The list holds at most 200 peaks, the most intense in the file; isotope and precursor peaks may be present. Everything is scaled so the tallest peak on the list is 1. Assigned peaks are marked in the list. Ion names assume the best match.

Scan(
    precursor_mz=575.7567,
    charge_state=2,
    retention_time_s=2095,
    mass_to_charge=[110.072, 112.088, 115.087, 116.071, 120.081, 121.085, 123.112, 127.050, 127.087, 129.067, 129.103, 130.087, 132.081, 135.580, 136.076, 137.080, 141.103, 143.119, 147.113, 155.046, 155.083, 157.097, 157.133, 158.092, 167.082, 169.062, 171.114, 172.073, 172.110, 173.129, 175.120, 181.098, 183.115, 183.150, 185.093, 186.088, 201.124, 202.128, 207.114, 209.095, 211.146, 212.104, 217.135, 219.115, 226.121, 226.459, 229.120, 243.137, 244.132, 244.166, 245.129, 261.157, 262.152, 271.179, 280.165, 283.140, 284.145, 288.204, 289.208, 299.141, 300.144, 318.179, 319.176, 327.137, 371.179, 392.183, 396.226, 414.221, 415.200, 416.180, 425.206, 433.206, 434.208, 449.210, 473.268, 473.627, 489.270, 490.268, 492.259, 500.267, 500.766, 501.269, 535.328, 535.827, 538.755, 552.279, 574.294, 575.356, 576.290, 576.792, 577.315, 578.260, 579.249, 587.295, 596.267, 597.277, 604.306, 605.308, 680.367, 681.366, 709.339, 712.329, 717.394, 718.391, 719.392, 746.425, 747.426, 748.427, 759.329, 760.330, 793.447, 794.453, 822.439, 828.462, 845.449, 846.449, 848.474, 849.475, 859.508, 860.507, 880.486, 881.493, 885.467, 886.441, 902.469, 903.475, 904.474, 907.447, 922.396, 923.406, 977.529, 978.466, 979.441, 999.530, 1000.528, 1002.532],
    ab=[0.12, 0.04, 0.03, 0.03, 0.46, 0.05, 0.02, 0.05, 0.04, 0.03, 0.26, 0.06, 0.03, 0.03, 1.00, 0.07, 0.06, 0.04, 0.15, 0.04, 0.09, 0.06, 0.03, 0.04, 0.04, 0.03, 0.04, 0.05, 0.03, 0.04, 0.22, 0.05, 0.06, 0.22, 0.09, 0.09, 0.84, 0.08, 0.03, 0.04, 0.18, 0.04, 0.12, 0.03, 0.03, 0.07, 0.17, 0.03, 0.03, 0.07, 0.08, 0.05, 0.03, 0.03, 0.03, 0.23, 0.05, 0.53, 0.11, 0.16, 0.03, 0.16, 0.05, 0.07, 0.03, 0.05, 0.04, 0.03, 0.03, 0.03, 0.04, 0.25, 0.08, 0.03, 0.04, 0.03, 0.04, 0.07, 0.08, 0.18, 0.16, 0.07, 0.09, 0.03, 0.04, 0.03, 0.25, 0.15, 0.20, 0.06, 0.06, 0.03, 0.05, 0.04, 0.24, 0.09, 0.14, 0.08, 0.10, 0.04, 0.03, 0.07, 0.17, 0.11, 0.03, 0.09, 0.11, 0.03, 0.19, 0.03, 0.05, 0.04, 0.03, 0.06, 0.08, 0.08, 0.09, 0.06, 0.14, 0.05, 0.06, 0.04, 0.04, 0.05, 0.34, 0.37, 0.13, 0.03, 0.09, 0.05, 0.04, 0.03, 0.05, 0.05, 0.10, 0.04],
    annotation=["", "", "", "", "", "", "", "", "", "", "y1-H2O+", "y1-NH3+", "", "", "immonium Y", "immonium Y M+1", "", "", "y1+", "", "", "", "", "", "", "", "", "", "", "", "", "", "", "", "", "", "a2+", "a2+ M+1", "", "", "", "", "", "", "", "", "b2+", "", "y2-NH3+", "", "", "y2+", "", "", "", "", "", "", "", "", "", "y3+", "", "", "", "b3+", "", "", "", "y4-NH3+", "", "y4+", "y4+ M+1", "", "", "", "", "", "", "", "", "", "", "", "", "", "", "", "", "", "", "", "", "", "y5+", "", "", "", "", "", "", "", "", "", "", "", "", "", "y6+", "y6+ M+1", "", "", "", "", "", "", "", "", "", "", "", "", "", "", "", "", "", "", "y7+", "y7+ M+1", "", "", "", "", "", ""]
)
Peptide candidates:
1) DLYYYN[Deamidated]GNK | 0.99
Mods: deamidation on N6
Molecular formula: C53H71N11O18
Theoretical neutral mass: 1149.4979 Da
Intensity explained: 30%
Backbone bonds with an ion: 7 of 8
Measured neutral mass: 1149.499 Da
Order taken from the database: D1-L2

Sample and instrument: Digestion enzyme: trypsin. Frag. method: HCD.